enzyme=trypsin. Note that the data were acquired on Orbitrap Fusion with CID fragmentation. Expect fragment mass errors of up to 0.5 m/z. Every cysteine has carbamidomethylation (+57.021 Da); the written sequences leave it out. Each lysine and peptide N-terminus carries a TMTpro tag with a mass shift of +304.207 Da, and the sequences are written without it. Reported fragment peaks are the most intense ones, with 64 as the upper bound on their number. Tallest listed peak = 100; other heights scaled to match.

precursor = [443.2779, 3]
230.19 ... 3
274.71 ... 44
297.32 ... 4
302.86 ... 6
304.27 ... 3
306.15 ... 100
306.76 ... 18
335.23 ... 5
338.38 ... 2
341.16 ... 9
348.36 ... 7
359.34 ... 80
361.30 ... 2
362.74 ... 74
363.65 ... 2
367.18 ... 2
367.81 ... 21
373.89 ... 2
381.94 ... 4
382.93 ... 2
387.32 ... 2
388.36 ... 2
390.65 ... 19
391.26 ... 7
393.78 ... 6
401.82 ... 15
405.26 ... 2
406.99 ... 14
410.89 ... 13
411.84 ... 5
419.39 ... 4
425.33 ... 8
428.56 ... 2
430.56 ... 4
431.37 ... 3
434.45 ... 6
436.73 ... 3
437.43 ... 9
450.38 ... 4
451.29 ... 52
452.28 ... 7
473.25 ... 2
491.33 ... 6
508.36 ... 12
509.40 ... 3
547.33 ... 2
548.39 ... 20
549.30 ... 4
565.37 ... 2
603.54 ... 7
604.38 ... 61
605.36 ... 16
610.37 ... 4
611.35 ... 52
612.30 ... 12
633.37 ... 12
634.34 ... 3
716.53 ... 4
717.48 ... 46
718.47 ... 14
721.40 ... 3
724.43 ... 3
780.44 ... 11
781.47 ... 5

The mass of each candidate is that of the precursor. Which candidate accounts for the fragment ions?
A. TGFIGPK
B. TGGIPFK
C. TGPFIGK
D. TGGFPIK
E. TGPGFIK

A, which is TGFIGPK. The b and y ions that match come to 9 for A, 4 for B, 2 for C, 2 for D and 1 for E.

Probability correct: 85%
What each peak is: 274.71 y2²⁺; 390.65 b5²⁺; 437.43 p-H2O³⁺; 451.29 y1; 452.28 y1 M+1; 548.39 y2; 549.30 y2 M+1; 605.36 y3; 610.37 b3; 780.44 b5; 781.47 b5 M+1